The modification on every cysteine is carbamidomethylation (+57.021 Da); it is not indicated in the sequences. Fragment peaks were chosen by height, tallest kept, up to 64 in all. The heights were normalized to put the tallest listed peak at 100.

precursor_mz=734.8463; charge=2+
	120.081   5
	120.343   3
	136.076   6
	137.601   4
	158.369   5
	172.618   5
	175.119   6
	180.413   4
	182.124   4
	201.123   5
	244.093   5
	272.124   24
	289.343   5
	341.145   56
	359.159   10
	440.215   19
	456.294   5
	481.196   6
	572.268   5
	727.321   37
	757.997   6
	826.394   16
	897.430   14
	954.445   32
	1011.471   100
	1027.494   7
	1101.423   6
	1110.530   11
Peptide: (carb)-DLSVGGAVTQCYR
ID confidence: fairly confident
Chemical formula: C60H97N19O22S | Calculated monoisotopic mass: 1467.6776 Da | Measured neutral mass: 1467.678 Da | Order not fixed by the main ion series: D1-L2, T9-Y12
Ion assignments: y1 (175.119), y5 (727.321), y6 (826.394), y7 (897.430), y8 (954.445), y9 (1011.471), y10 (1110.530), b2 (272.124), b3 (359.159), b6 (572.268), y3-NH3 (481.196), b3-H2O (341.145), b4-H2O (440.215), internal-LS (201.123), Imm-Y (136.076)

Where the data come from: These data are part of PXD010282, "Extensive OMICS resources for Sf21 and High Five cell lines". Species in the dataset: Spodoptera frugiperda and Trichoplusia ni. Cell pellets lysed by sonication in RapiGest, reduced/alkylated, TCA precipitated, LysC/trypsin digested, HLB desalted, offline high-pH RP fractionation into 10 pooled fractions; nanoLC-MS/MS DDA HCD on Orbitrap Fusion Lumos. Recorded for this sample: strain: High Five; material: cells; extract: tryptic peptides, high pH reversed-phase prefractionated; method: MaxQuant Andromeda peak list, HCD FTMS. The digesting enzyme was trypsin. Where isotope peaks gave a fragment's charge, it was converted to its singly charged m/z.